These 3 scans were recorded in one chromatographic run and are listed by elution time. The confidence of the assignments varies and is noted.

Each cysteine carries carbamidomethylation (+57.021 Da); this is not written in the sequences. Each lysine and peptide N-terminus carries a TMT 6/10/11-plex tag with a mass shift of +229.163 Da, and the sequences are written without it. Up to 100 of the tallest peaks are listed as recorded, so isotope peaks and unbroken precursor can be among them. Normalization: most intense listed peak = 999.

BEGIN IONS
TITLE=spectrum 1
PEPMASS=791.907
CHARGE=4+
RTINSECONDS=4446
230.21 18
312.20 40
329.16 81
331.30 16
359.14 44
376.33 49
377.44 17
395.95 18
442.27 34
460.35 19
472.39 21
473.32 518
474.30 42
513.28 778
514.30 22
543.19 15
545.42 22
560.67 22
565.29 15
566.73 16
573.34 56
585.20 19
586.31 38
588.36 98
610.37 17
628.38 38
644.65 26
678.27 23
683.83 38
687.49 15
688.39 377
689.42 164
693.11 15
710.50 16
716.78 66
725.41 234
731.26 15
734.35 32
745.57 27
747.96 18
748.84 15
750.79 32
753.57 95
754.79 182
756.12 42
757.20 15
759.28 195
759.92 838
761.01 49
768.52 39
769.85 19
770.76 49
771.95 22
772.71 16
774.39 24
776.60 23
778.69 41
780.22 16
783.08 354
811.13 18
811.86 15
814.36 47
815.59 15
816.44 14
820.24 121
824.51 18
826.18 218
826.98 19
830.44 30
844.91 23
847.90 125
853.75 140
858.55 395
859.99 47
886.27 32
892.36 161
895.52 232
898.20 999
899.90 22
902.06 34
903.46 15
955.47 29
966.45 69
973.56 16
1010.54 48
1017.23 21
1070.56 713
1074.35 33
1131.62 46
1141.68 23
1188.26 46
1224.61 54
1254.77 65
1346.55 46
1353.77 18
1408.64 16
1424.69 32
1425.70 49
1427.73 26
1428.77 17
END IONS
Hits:
  KPLHADMDTN[Deamidated]GYETDNLTTDPK	90%
PTMs: deamidation on N10
Bonds covered: 10 of 21
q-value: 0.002
Interpreted peaks: 376.33 y1 | 473.32 y2 | 588.36 y3 | 899.90 y14^2+ | 683.83 b8^2+ | 902.06 b12^2+ | 966.45 b13^2+ | 1017.23 b14^2+ | 1131.62 b16^2+ | 1188.26 b17^2+ | 826.18 b18^3+ | 1346.55 b20^2+ | 898.20 b20^3+ | 725.41 b9-18^2+ | 783.08 y12-18^2+ or b10-18^2+ | 820.24 b11^2+ or b18-18^3+ | 377.44 y1 13C | 474.30 y2 13C

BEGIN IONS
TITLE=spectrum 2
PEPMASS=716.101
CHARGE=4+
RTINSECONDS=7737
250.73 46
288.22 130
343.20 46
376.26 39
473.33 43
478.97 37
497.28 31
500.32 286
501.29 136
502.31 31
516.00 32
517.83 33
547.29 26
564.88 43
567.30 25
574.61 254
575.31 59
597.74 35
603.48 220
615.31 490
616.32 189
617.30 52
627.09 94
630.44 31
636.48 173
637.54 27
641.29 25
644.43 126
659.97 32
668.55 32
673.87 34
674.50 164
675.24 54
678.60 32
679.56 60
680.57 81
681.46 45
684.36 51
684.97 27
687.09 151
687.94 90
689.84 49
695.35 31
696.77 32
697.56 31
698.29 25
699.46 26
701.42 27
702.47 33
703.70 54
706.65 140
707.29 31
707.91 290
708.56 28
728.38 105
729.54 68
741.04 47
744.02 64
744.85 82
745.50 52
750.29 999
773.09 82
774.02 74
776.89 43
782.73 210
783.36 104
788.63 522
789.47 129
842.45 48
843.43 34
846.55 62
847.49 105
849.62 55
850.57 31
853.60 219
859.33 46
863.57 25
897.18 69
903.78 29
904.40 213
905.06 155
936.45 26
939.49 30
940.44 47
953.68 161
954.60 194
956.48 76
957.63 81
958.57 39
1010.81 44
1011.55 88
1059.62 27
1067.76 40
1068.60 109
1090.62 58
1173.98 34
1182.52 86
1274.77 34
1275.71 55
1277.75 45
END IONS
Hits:
  HVSHVGWDPQN[Deamidated]GFDVNNLDPDLR	80%
  HVSHVGWDPQ[Deamidated]NGFDVNNLDPDLR	10%
Interpreted peaks for the first candidate: 288.22 y2 | 500.32 y4 | 615.31 y5 | 728.38 y6 | 842.45 y7 | 956.48 y8 | 745.50 y13^2+ | 574.61 b8^2+ | 687.09 b10^2+ | 744.85 b11^2+ | 773.09 b12^2+ | 904.40 b14^2+ | 953.68 b15^2+ | 939.49 y8-17 | 616.32 y5 13C | 843.43 y7 13C

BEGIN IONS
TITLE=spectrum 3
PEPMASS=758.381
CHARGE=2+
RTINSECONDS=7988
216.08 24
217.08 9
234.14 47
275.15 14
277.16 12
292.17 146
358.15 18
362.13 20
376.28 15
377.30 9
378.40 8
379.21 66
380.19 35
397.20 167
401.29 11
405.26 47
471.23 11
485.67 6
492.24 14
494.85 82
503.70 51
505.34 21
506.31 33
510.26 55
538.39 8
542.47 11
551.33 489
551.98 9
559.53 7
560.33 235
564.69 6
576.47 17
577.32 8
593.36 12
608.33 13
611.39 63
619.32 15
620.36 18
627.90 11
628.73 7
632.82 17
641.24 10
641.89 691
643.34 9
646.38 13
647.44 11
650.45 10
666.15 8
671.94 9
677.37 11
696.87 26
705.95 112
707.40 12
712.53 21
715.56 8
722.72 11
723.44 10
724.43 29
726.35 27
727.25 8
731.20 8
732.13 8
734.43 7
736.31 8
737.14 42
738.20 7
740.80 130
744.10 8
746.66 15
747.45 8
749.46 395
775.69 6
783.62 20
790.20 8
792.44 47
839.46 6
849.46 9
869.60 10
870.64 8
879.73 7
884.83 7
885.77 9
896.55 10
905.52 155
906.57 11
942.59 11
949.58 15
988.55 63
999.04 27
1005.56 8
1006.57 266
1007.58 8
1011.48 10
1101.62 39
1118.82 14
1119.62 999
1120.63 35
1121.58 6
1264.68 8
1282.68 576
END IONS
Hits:
  FQDGDLTLYQS	99%
PTMs: only the fixed ones
Bonds covered: 6 of 10
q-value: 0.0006
Cleavage: one end was not made by the enzyme
Interpreted peaks: 234.14 y2 | 397.20 y3 | 510.26 y4 | 611.39 y5 | 724.43 y6 | 505.34 b2 | 792.44 b5 | 905.52 b6 | 1006.57 b7 | 1119.62 b8 | 1282.68 b9 | 216.08 y2-18 | 379.21 y3-18 | 988.55 b7-18 | 1101.62 b8-18 | 749.46 precursor-18^2+ | 906.57 b6 13C | 1007.58 b7 13C | 1120.63 b8 13C

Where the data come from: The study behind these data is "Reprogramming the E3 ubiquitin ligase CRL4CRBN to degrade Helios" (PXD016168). The origin of the sample is Homo sapiens. Experimental condition: run type: fraction series; strain: Jurkat; material: cells; health: T-cell acute lymphoblastic leukemia cell line; time: 4 hours; tmt channels: vehicle (DMSO) x3, ALV1 1 µM, ALV2 1 µM; fraction: 7. Digested with trypsin. Fragmentation by CID; spectra measured on Orbitrap Fusion Lumos. Fragments were measured at unit resolution, so match them within 0.5 m/z.